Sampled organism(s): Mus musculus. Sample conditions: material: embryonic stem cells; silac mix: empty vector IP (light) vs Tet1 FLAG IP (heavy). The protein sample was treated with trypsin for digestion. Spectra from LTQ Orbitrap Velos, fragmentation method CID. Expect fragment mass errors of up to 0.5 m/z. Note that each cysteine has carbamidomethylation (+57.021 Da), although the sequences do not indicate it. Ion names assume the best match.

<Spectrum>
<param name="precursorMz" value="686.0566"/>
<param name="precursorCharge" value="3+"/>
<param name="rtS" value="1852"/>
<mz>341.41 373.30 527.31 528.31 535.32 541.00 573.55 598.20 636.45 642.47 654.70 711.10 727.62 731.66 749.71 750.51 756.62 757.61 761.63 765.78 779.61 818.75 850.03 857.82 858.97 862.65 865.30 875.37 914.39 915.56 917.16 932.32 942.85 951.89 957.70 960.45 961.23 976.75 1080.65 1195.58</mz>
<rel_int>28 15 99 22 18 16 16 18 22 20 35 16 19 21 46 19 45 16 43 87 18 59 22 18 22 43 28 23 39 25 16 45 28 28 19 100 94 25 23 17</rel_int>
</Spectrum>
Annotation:
| m/z | ion |
|---|---|
| 341.41 | y2 |
| 527.31 | y3 |
| 528.31 | y3 iso1 |
| 535.32 | b5 |
| 541.00 | y8++ |
| 598.20 | y9++ |
| 636.45 | b6 |
| 642.47 | y4 |
| 654.70 | y10++ |
| 711.10 | y11++ |
| 731.66 | b7-H2O |
| 749.71 | b7 |
| 756.62 | b14-H2O++ |
| 761.63 | y12++ |
| 765.78 | b14++ |
| 862.65 | b8 |
| 932.32 | y15++ |
| 942.85 | b16-H2O++ |
| 951.89 | b16++ or y16-H2O++ |
| 960.45 | y16++ |
| 976.75 | b9 |
| 1080.65 | y8 |
Match: K[Label:13C(6)15N(2)]GDILTLLNSTNK[Label:13C(6)15N(2)]DWWK[Label:13C(6)15N(2)]
Match confidence: high
Other possibilities: none close
Modified residues: a heavy SILAC label on K1, a heavy SILAC label on K13 and a heavy SILAC label on K17; Monoisotopic mass: 2055.1215 Da; Mass error: +12.9 ppm; Matched intensity: 63%; Bonds covered: 10 of 16; Protein: Spectrin alpha chain, non-erythrocytic 1 (Sptan1, P16546); Protein's organism: Mus musculus; Stretches of unproven order: D3-L5, S10-K13, W16-K17